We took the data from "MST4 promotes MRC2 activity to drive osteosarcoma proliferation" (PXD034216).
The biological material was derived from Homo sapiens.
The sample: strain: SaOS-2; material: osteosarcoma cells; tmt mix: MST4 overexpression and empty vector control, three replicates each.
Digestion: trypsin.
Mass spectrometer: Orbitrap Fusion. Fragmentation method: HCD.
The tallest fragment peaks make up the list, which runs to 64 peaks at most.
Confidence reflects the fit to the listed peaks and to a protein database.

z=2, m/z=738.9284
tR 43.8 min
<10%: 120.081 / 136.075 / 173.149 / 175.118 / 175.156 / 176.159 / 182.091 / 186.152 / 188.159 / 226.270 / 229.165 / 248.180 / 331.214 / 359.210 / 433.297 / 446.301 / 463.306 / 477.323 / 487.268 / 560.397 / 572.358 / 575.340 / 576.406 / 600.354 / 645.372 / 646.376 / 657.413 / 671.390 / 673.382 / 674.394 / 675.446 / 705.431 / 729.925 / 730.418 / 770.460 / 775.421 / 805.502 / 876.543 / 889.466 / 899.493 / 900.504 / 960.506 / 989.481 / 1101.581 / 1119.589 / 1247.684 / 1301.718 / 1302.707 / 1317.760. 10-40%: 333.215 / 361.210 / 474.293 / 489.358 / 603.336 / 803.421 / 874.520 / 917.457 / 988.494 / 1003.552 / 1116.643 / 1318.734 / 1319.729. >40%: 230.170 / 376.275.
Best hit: (+229.16)-MLEAENALK(+229.16) (confident)
Elemental formula: C59[13C]8H115N13[15N]2O19S
Calculated mass: 1475.8423 Da
Cleavages seen: 7 of 8
Organism: Homo sapiens
Order taken from the database: A4-E5
Peak identities:
230.170: tag ion
333.215: a1
361.210: b1
376.275: y1
446.301: a2
474.293: b2
489.358: y2
560.397: y3
575.340: a3
603.336: b3
657.413: y4-NH3
729.925: p-H2O^2
730.418: p-NH3^2
775.421: a5
803.421: b5
874.520: y6
889.466: a6
917.457: b6
960.506: a7
988.494: b7
1003.552: y7
1101.581: b8
1116.643: y8